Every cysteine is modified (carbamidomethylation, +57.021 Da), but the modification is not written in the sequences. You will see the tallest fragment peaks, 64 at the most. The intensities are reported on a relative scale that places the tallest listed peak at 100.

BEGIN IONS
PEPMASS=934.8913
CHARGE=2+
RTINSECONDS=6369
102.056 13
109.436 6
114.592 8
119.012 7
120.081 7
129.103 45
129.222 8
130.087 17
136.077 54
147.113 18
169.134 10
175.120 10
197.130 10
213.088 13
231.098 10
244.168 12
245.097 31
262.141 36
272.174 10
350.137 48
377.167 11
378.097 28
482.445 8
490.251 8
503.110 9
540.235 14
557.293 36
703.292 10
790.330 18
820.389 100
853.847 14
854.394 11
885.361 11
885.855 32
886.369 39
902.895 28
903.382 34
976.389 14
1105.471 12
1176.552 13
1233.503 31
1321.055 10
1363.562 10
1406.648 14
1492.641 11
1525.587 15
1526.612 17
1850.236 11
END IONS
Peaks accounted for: y1 (147.113) | y2 (262.141) | y3 (377.167) | y4 (540.235) | y5 (703.292) | y6 (790.330) | y7 (976.389) | y9 (1233.503) | y11 (1525.587) | y13++ (885.361) | b2 (197.130) | y1-H2O (129.103) | y1-NH3 (130.087) | a2 (169.134) | p-CH4SO++ (902.895) | imm(E) (102.056) | imm(Y) (136.077)
Likeliest peptide: VPM(+15.99)YEEQWSYYDDK, very strong
Modified residues: oxidation on M3
Formula: C85H113N17O29S
Theoretical neutral mass: 1867.7611 Da
Bond coverage: 11 of 13
From protein: Tight junction protein 1 (TJP1, Q07157)
Position in protein: 1084-1097
Species: Homo sapiens
Neutral mass: 1867.768 Da
Order not fixed by the main ion series: Y4-E5, E6-Q7

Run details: Sample organism: Homo sapiens. The sample: strain: HMEC; material: cell line. Digest: trypsin. The technique used to fragment the peptides was HCD.